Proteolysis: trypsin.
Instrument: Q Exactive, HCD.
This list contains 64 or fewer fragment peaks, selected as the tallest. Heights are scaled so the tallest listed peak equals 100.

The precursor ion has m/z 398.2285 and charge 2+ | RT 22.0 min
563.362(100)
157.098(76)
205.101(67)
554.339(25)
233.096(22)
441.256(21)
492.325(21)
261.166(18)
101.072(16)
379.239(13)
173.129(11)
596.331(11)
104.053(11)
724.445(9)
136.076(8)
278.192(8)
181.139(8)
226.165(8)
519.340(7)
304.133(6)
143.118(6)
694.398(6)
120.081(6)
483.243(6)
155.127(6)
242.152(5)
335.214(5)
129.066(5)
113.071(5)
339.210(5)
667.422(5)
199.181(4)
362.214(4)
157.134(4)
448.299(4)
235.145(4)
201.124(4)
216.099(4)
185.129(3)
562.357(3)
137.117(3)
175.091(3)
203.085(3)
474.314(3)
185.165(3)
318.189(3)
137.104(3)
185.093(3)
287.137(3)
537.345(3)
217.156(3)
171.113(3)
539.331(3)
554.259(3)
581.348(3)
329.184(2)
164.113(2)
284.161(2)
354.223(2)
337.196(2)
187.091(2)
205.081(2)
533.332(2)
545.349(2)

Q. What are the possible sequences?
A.
- TMAITPR(+6.02) (prob. 0.99)

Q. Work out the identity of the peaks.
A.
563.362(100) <y5>
157.098(76) <?>
205.101(67) <a2>
554.339(25) <?>
233.096(22) <b2>
441.256(21) <?>
492.325(21) <y4>
261.166(18) <y2-NH3>
101.072(16) <?>
379.239(13) <y3>
173.129(11) <?>
596.331(11) <?>
104.053(11) <M immonium>
724.445(9) <?>
136.076(8) <?>
278.192(8) <y2>
181.139(8) <y1>
226.165(8) <?>
519.340(7) <?>
304.133(6) <b3>
143.118(6) <?>
694.398(6) <y6>
120.081(6) <?>
483.243(6) <?>
155.127(6) <?>
242.152(5) <?>
335.214(5) <?>
129.066(5) <?>
113.071(5) <?>
339.210(5) <?>
667.422(5) <?>
199.181(4) <?>
362.214(4) <y3-NH3>
157.134(4) <int. AI-CO>
448.299(4) <?>
235.145(4) <?>
201.124(4) <?>
216.099(4) <?>
185.129(3) <int. AI>
562.357(3) <?>
137.117(3) <?>
175.091(3) <int. MA-CO>
203.085(3) <int. MA>
474.314(3) <y4-H2O>
185.165(3) <?>
318.189(3) <?>
137.104(3) <?>
185.093(3) <?>
287.137(3) <?>
537.345(3) <?>
217.156(3) <?>
171.113(3) <?>
539.331(3) <?>
554.259(3) <?>
581.348(3) <?>
329.184(2) <?>
164.113(2) <y1-NH3>
284.161(2) <?>
354.223(2) <?>
337.196(2) <?>
187.091(2) <?>
205.081(2) <?>
533.332(2) <?>
545.349(2) <y5-H2O>

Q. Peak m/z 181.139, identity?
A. m/z 181.139 is due to y1, that is, the last residue (R), charge 1+.

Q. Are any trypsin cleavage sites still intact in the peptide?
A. Zero.

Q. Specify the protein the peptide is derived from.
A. Cytoplasmic dynein 1 heavy chain 1 (DYNC1H1, Q14204), residues 3168 to 3174.

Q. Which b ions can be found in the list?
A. b2 and b3.